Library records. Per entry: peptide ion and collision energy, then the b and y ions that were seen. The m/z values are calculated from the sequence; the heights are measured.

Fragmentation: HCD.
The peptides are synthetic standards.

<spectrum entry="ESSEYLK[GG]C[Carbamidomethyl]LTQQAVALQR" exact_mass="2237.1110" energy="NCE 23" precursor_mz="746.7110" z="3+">
<mz_array>175.12 217.08 303.18 304.11 393.24 416.26 433.16 457.26 487.30 507.79 564.33 586.37 596.22 644.35 657.40 663.31 709.30 727.34 765.41 785.46 791.36 821.96 826.88 876.42 903.49 911.94 913.52 951.44 968.01 1011.53 1014.57 1111.47 1127.65 1224.56 1325.60</mz_array>
<intensity_array>12 20 21 6 9 28 16 22 89 24 5 96 19 35 97 11 21 11 100 87 19 64 24 7 50 5 47 23 11 26 32 4 6 12 9</intensity_array>
<label>"y1" "b2" "y2" "b3" "y7^2" "y3" "b4" "y8^2" "y4" "y9^2" "y10^2" "y5" "b5" "y11^2" "y6" "b10^2" "b6" "b11^2" "y12^2" "y7" "b12^2" "y13^2" "b13^2" "b14^2" "y14^2" "b15^2" "y8" "b7" "y15^2" "y16^2" "y9" "b8" "y10" "b9" "b10"</label>
</spectrum>

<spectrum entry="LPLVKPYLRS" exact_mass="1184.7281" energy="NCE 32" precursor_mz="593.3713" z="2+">
<mz_array>211.14 262.15 318.18 324.23 382.23 423.30 431.76 488.30 536.83 538.30 540.85 551.39 635.35 763.45 862.51 975.60 1072.65</mz_array>
<intensity_array>53 2 2 28 6 13 2 9 100 1 3 3 94 51 39 31 7</intensity_array>
<label>"b2" "y2" "y5^2" "b3" "y6^2" "b4" "y7^2" "y8^2" "y9^2" "y4" "b9^2" "b5" "y5" "y6" "y7" "y8" "y9"</label>
</spectrum>

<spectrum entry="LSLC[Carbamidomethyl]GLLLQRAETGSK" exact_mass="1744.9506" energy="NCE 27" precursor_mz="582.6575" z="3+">
<mz_array>147.11 201.12 234.14 291.17 314.21 392.21 438.73 474.24 495.27 551.81 608.36 636.87 716.88 773.42 816.94 876.45 989.54 1102.62</mz_array>
<intensity_array>2 24 1 2 2 5 2 2 6 11 6 69 100 69 68 1 2 1</intensity_array>
<label>"y1" "b2" "y2" "y3" "b3" "y4" "y8^2" "b4" "y9^2" "y10^2" "y11^2" "y12^2" "y13^2" "y14^2" "y15^2" "y8" "y9" "y10"</label>
</spectrum>

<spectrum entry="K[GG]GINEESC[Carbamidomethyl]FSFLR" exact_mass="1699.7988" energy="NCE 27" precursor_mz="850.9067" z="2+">
<mz_array>175.12 288.20 300.17 413.25 435.27 522.30 527.29 656.34 669.37 785.38 829.40 916.43 1045.48 1174.52 1288.56 1401.65 1458.67</mz_array>
<intensity_array>27 13 27 67 14 35 23 23 24 30 28 54 70 59 100 37 29</intensity_array>
<label>"y1" "y2" "b2" "b3" "y3" "y4" "b4" "b5" "y5" "b6" "y6" "y7" "y8" "y9" "y10" "y11" "y12"</label>
</spectrum>

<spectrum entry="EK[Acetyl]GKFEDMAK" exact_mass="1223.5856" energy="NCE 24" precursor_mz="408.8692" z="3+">
<mz_array>147.11 218.15 300.16 349.19 370.67 434.72 463.23 464.22 548.28 593.26 740.33</mz_array>
<intensity_array>14 12 2 17 7 8 100 33 12 20 33</intensity_array>
<label>"y1" "y2" "b2" "y3" "y6^2" "y7^2" "y8^2" "y4" "y9^2" "y5" "y6"</label>
</spectrum>

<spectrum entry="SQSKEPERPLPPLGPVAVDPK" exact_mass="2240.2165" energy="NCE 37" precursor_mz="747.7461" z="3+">
<mz_array>147.11 216.10 244.17 303.13 359.19 431.22 458.26 471.74 529.30 560.27 576.80 625.33 673.86 725.42 730.40 758.91 782.44 807.44 841.49 856.97 892.49 942.46 992.58 1013.57 1089.63 1152.60 1459.79 1516.81 1783.97</mz_array>
<intensity_array>15 22 100 5 4 1 2 2 3 9 3 3 1 2 2 7 4 2 4 1 2 2 2 2 2 5 2 3 3</intensity_array>
<label>"y1" "b2" "y2" "b3" "y3" "b4" "y4" "b8^2" "y5" "b5" "b10^2" "b11^2" "b12^2" "y7" "b13^2" "b14^2" "y8" "b15^2" "y16^2" "b16^2" "b17^2" "b8" "y10" "y19^2" "y11" "b10" "b13" "b14" "b17"</label>
</spectrum>

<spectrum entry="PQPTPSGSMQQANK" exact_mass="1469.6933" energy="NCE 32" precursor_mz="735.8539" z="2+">
<mz_array>147.11 226.12 261.16 424.22 460.25 524.25 574.77 623.30 719.35 863.40 950.44 1047.49 1148.54 1245.59</mz_array>
<intensity_array>8 89 2 6 3 50 6 13 3 9 12 72 11 100</intensity_array>
<label>"y1" "b2" "y2" "b4" "y4" "y10^2" "y11^2" "y12^2" "y6" "y8" "y9" "y10" "y11" "y12"</label>
</spectrum>

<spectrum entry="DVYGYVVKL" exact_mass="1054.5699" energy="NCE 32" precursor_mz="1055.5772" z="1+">
<mz_array>215.10 260.20 359.27 378.17 435.19 458.33 598.25 621.40 678.42 697.32 796.39 841.48 940.55</mz_array>
<intensity_array>15 36 23 19 100 13 96 5 10 46 11 9 4</intensity_array>
<label>"b2" "y2" "y3" "b3" "b4" "y4" "b5" "y5" "y6" "b6" "b7" "y7" "y8"</label>
</spectrum>

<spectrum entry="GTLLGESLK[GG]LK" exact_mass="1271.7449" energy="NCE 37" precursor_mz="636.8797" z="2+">
<mz_array>147.11 159.08 260.20 272.16 385.24 502.33 615.42 702.45 831.49 888.51 1001.60 1114.68</mz_array>
<intensity_array>9 13 11 21 3 46 14 32 17 100 32 3</intensity_array>
<label>"y1" "b2" "y2" "b3" "b4" "y3" "y4" "y5" "y6" "y7" "y8" "y9"</label>
</spectrum>